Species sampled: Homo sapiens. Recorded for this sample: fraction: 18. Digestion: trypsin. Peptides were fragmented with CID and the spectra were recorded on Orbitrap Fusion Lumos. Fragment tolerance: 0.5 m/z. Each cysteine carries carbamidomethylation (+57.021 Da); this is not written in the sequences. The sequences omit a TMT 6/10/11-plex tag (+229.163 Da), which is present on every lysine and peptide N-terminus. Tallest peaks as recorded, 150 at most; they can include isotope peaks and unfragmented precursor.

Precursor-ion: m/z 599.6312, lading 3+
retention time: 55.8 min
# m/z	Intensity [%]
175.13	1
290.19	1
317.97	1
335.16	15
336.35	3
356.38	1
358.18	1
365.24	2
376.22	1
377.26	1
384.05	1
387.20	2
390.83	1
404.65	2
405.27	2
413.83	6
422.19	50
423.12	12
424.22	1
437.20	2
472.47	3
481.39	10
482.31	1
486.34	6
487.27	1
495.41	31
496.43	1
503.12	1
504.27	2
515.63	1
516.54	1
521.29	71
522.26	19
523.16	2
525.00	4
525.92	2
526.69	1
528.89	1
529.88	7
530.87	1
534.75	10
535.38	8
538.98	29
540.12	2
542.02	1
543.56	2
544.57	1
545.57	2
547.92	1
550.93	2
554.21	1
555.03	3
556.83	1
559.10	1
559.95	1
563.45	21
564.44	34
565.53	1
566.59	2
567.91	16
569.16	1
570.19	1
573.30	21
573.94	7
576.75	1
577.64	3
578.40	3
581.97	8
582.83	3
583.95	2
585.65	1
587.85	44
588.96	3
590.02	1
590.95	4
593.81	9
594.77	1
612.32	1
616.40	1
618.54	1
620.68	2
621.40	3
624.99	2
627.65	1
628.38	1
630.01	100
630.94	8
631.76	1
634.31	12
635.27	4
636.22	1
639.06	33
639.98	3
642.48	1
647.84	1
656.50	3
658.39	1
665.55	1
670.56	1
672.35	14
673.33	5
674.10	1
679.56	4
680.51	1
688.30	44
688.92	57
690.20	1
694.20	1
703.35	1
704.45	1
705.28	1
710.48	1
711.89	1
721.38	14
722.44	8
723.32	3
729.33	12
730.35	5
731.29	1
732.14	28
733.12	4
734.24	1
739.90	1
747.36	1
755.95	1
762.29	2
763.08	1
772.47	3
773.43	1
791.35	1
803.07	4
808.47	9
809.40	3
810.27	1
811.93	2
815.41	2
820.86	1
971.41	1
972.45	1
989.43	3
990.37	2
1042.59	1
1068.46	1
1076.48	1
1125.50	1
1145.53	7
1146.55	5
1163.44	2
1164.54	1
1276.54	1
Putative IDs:
1. GAQGEGPYSSLVSCR | 99%
Mods: only the fixed ones
Chemical formula: C72[13C]4H122N21[15N]O26S
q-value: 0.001
Protein match: Integrin beta-4 (ITGB4, P16144)
Neutral mass: 1795.872 Da
Stretches of unproven order: G1-Q3, G4-E5, C14-R15
What each peak is:
| m/z | ion |
|---|---|
| 630.01 | b11-H2O++ |
| 521.29 | y4 |
| 422.19 | y3 |
| 688.30 | b12++ |
| 639.06 | b11++ |
| 495.41 | b8++ |
| 538.98 | b9++ |
| 732.14 | b13++ |
| 573.30 | b10-H2O++ |
| 563.45 | y10++ |
| 522.26 | y4 iso1 |
| 335.16 | y2 |
| 672.35 | b5 |
| 721.38 | y6 |
| 729.33 | b6 |
| 423.12 | y3 iso1 |
| 634.31 | y5 |
| 534.75 | y9++ |
| 593.81 | precursor-H2O+++ |
| 808.47 | y7 or b7-H2O |
| 722.44 | y6 iso1 |
| 529.88 | b9-H2O++ |
| 1145.53 | b10-H2O |
| 413.83 | b7++ |
| 673.33 | b5 iso1 |
| 730.35 | b6 iso1 |
| 635.27 | y5 iso1 |
| 803.07 | b14-H2O++ |
| 989.43 | b8 |
| 656.50 | y12++ |
| 504.27 | y4-NH3 |
| 990.37 | b8 iso1 |